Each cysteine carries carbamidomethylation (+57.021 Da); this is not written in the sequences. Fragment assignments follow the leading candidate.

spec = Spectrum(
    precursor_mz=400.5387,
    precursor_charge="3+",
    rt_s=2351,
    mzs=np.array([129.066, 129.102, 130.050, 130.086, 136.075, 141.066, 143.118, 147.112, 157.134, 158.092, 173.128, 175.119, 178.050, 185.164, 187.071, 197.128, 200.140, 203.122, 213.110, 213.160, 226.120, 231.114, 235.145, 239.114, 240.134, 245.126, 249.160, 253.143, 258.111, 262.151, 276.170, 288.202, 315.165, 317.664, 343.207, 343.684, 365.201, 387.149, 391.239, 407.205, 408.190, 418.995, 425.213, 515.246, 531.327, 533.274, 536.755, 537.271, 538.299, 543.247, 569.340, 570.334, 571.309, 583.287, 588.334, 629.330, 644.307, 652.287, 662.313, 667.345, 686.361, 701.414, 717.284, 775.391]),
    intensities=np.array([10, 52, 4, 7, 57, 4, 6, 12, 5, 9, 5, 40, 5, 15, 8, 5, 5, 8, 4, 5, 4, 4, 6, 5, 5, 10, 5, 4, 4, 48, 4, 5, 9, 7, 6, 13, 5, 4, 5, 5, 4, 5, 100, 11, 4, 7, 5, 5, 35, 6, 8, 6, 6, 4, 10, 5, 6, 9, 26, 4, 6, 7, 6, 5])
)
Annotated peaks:
ion	m/z
y_1	175.119
y_2	262.151
y_3	425.213
y_3++	213.110
y_4	538.299
y_5	667.345
b_2	276.170
b_5	533.274
b_6	662.313
b_7	775.391
y_1-NH3	158.092
y_2-NH3	245.126
y_3-H2O	407.205
y_3-NH3	408.190
b_6-H2O	644.307
internal-AG	129.066
internal-GE	187.071
internal-EAG	258.111
internal-EAGE	387.149
imm(Y)	136.075
Sequence: FKEAGELYSR (confidence 98%)
Explained intensity: 55%
Measured neutral mass: 1198.594 Da

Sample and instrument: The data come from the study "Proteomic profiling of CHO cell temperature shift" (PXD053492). The specimen is from Cricetulus griseus. The proteins underwent trypsin digestion. Instrument and fragmentation method: Orbitrap Eclipse, HCD.